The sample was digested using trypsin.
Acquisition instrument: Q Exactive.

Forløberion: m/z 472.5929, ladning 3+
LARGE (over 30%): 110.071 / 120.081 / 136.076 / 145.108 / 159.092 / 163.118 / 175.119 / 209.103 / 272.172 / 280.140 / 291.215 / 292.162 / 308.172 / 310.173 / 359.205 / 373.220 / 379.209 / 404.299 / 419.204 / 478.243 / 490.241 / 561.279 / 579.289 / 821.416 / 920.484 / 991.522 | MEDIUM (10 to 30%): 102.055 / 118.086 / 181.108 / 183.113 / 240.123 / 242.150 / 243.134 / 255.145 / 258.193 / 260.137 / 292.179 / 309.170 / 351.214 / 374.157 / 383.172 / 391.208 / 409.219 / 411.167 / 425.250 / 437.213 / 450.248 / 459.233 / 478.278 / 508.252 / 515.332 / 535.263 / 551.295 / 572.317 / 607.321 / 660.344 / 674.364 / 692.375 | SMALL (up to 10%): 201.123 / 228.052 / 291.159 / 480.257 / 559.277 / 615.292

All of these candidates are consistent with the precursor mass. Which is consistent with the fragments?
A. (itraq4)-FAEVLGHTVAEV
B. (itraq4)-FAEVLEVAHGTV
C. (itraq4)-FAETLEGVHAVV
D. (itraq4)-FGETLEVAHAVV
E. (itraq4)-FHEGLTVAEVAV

Answer: D

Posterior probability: 0.99
Marked peaks: {"118.086": "y1", "425.250": "y4", "292.179": "b1", "478.243": "b3", "579.289": "b4", "692.375": "b5", "821.416": "b6", "920.484": "b7", "991.522": "b8", "561.279": "b4-H2O", "674.364": "b5-H2O", "450.248": "a3", "551.295": "a4", "280.140": "internal AHA", "308.172": "internal VAH", "379.209": "internal VAHA", "437.213": "internal EVAH", "102.055": "E immonium", "110.071": "H immonium", "120.081": "F immonium", "145.108": "tag ion"}